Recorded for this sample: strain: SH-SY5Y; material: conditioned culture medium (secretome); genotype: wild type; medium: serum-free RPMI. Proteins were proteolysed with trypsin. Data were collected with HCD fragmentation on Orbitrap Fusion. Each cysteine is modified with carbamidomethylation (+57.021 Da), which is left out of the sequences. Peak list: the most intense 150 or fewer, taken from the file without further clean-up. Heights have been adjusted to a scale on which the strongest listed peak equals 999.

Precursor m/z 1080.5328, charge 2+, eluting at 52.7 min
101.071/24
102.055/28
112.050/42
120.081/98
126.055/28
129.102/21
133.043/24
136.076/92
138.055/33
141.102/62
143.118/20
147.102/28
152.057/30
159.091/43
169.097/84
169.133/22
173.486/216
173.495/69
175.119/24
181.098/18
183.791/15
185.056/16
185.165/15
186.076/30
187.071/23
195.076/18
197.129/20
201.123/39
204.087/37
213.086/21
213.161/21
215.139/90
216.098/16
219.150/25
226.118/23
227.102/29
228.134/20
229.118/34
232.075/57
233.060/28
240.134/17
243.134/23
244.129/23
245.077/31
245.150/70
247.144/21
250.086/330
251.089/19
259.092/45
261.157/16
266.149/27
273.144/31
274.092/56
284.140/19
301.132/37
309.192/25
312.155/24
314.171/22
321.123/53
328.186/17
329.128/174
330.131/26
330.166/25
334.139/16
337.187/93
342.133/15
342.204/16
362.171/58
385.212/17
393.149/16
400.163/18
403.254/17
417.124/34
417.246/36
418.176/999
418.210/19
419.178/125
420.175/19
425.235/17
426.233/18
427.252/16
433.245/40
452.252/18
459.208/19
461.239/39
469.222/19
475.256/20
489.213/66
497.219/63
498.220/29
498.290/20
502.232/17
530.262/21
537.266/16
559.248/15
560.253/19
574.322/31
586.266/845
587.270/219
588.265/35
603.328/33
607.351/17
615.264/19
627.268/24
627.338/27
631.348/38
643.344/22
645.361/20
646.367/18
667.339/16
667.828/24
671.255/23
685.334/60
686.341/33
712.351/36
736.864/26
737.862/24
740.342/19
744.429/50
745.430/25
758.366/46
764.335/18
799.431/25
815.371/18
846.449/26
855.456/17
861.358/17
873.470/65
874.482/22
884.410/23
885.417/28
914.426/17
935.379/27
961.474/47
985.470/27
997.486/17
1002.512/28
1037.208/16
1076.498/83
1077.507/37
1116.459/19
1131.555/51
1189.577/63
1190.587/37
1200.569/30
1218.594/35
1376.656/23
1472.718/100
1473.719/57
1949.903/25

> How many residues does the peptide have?
21 amino acid residues.

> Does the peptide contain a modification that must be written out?
None to report.

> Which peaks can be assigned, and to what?
418.176 -> y4; 586.266 -> y6; 250.086 -> y2; 587.270 -> y6 M+1; 329.128 -> internal PAC; 419.178 -> y4 M+1; 120.081 -> imm(F); 337.187 -> internal PAPA; 215.139 -> internal LE-CO; 169.097 -> internal PA; 489.213 -> y5; 873.470 -> b8; 497.219 -> internal PAPAC; 141.102 -> internal PA-CO; 685.334 -> y7; 362.171 -> b3; 232.075 -> y2-H2O; 321.123 -> y3; 1131.555 -> b10; 744.429 -> b7; 259.092 -> internal EE; 433.245 -> a4; 201.123 -> internal SL; 461.239 -> b4; 631.348 -> b6; 1190.587 -> a11; 1218.594 -> b11; 686.341 -> y7 M+1; 574.322 -> b5; 1200.569 -> b11-H2O; 498.220 -> internal PAPAC M+1; 102.055 -> imm(E); 1002.512 -> b9; 266.149 -> internal PAP; 330.131 -> internal PAC M+1; 219.150 -> a2; 330.166 -> internal ESL; 745.430 -> b7 M+1; 312.155 -> internal ESL-H2O; 133.043 -> imm(C(cam)); 243.134 -> internal LE; 244.129 -> internal GSV; 226.118 -> internal GSV-H2O; 314.171 -> internal VDV; 169.133 -> internal VP-CO; 247.144 -> b2; 213.161 -> internal VL; 197.129 -> internal VP; 459.208 -> internal EESL; 251.089 -> y2 M+1; 400.163 -> y4-H2O; 240.134 -> internal APA; 855.456 -> b8-H2O; 328.186 -> internal DVL; 427.252 -> internal VDVL; 185.165 -> internal VL-CO

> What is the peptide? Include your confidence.
1. FVDVLGLEEESLGSVPAPACA, high

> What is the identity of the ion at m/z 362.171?
Peak m/z 362.171 -> b3: the first 3 residues (FVD), charge 1+.

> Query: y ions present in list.
y2, y3, y4, y5, y6 and y7.

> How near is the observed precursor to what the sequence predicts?
A theoretical m/z of 1080.5301 puts the error at +2.5 ppm.

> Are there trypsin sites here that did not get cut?
None present.